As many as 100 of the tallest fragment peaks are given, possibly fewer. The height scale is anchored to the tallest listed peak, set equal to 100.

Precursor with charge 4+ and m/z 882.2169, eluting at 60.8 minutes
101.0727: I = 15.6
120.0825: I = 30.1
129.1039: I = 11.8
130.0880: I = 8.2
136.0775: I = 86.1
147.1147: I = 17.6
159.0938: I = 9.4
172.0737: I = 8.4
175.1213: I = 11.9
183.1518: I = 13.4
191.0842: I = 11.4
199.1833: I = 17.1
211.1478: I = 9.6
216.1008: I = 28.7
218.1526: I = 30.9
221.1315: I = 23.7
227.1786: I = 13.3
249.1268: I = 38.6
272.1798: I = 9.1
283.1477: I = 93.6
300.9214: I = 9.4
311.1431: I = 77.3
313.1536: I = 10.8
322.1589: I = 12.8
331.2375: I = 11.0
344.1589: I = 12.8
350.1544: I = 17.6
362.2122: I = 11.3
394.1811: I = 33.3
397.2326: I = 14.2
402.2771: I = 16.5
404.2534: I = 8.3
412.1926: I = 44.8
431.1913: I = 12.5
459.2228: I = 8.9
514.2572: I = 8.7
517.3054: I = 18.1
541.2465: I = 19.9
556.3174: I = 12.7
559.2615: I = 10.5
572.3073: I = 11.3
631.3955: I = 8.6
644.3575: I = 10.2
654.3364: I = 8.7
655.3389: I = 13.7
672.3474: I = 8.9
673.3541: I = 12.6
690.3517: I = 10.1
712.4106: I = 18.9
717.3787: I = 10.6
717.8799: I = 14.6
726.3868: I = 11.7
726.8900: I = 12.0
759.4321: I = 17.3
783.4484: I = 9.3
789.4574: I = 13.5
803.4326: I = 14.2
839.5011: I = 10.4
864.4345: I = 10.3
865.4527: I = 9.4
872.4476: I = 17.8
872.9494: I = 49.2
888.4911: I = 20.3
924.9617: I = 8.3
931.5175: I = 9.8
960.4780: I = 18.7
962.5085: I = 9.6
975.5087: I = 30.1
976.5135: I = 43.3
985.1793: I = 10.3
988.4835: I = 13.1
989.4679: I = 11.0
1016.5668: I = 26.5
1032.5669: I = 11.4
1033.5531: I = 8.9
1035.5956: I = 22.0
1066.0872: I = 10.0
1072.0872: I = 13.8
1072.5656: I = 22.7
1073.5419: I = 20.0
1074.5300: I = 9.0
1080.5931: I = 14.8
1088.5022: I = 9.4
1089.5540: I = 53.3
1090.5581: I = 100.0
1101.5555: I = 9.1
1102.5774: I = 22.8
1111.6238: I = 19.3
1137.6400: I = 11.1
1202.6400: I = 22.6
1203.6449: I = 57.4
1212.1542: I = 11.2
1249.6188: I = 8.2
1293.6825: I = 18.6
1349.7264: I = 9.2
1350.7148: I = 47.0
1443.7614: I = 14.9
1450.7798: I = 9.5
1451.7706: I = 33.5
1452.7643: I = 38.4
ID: TNQSPIWIYYENIATHEQLLPPERLDGLSK [high, 90%]
Modifications: none
Molecular formula: C160H245N41O49
Backbone bonds with an ion: 10 of 29
Order not shown by the fragments: T1-N2, P5-I6, W7-I8, Y10-E11, N12-L20, P21-D26, G27-S29
Assignments: 101.0727 -> Imm-Q | 129.1039 -> y1-H2O+ | 130.0880 -> y1-NH3+ | 136.0775 -> Imm-Y | 147.1147 -> y1+ | 159.0938 -> Imm-W | 216.1008 -> b2+ | 344.1589 -> b3+ | 404.2534 -> y4+ | 431.1913 -> b4+ | 556.3174 -> y10++ | 962.5085 -> y24+++ | 1032.5669 -> y26+++ | 1066.0872 -> y19++ | 1111.6238 -> y10+ | 1203.6449 -> y21-NH3++ | 1212.1542 -> y21++ | 1249.6188 -> b10-NH3+ | 1293.6825 -> y22++
Looks chimeric with: YFTFLNSEEIDALAK, 2+, precursor 880.95. Ions: 218.1526 -> y2+ | 311.1431 -> b2+ | 331.2375 -> y3+ | 402.2771 -> y4+ | 412.1926 -> b3+ | 517.3054 -> y5+ | 559.2615 -> b4+ | 672.3474 -> b5+ | 759.4321 -> y7+ | 975.5087 -> y9+ | 1089.5540 -> y10+ | 1202.6400 -> y11+

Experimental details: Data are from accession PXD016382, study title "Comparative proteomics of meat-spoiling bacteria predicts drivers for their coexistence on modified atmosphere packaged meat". Conditions of this sample: material: bacterial cells; medium: meat simulation medium; time: exponential growth phase. Proteolysis was carried out with trypsin. The peptide ions were fragmented by HCD; the mass spectrometer was Q Exactive HF-X.